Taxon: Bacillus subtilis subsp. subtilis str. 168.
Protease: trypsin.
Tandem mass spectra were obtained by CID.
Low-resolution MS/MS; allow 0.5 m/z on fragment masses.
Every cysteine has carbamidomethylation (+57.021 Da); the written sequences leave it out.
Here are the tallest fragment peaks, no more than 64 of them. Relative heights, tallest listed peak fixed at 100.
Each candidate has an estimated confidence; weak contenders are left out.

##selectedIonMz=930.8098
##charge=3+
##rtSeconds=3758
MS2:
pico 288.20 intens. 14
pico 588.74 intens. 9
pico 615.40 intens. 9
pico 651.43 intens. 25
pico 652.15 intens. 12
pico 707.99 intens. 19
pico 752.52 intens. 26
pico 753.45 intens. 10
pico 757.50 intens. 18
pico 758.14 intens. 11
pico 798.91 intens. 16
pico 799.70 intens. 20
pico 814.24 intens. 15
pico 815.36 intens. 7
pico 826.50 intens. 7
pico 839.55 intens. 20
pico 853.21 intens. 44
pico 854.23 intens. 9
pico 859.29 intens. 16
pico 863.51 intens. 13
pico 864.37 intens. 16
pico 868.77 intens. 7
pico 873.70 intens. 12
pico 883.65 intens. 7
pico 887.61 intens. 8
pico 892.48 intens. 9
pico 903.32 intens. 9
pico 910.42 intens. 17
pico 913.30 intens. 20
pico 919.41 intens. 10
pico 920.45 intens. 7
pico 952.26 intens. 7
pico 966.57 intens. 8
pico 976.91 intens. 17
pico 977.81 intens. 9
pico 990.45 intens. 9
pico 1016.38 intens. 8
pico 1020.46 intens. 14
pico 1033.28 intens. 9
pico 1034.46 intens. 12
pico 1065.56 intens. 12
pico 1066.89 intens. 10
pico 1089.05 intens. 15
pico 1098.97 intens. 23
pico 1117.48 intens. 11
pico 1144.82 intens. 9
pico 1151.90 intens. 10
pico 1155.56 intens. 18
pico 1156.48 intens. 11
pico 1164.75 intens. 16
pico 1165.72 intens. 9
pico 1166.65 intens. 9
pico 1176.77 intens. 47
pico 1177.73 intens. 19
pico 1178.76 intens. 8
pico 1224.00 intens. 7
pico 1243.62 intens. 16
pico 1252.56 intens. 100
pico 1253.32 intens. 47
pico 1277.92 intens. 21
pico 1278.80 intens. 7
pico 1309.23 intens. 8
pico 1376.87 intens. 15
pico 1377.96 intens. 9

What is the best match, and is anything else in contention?
TDQHLEDLIVHIVTPLVDHPDDIR
Match probability: 99%
Runners-up: -

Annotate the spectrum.
y2	288.20
y5	615.40
y6	752.52
y8	966.57
y10	1176.77
y11	1277.92
y12	1376.87
y14(2+)	814.24
y15(2+)	863.51
y17(2+)	976.91
y18(2+)	1034.46
y19(2+)	1098.97
y20(2+)	1155.56
y21(2+)	1224.00
b7	839.55
b9	1065.56
b10	1164.75
b11(2+)	651.43
b12(2+)	707.99
b13(2+)	757.50
b16(2+)	913.30
b18(2+)	1020.46
b19(2+)	1089.05
b22(2+)	1252.56
y22-18(3+)	853.21
y6+i	753.45
b10+i	1165.72
y10+i	1177.73
y12+i	1377.96

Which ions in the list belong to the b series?
b7, b9, b10, b11, b12, b13, b16, b18, b19 and b22.